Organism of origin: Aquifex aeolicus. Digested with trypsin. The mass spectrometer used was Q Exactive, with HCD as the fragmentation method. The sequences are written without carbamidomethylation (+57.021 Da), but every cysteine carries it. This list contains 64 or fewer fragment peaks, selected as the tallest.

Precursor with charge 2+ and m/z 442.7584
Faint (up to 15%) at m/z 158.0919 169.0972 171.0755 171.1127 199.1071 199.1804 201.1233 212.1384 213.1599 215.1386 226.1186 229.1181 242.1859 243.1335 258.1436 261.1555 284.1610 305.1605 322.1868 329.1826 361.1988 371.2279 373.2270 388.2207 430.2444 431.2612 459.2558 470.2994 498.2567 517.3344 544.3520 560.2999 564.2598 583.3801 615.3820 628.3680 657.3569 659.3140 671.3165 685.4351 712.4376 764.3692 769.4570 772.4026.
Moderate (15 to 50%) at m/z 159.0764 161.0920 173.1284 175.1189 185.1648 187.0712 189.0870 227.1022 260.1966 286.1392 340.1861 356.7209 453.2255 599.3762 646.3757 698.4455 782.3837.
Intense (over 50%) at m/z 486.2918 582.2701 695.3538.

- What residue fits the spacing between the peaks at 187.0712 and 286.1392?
  The gap amounts to 99.0680; the matching residue is valine (V) at residue mass 99.0684.

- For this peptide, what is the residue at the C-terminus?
  Residue: lysine (K).

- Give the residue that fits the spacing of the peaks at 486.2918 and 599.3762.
  A difference of 113.0844 is observed; it matches leucine or isoleucine (L/I), residue mass 113.0841.

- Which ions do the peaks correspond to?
  159.0764 -> a2, 187.0712 -> b2, 242.1859 -> y2-H2O, 258.1436 -> a3, 260.1966 -> y2, 286.1392 -> b3, 340.1861 -> IPE internal, 371.2279 -> y3-H2O, 486.2918 -> y4, 599.3762 -> y5, 698.4455 -> y6

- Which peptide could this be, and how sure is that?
  GEVIPELK
Match confidence: fairly high

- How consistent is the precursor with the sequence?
  Against the calculated m/z of 442.7580, the error is +0.9 ppm.

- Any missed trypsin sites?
  None.

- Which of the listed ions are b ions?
  b2 and b3.

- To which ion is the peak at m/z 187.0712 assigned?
  m/z 187.0712 is labelled b2, which refers to the first 2 residues (GE), charge 1+.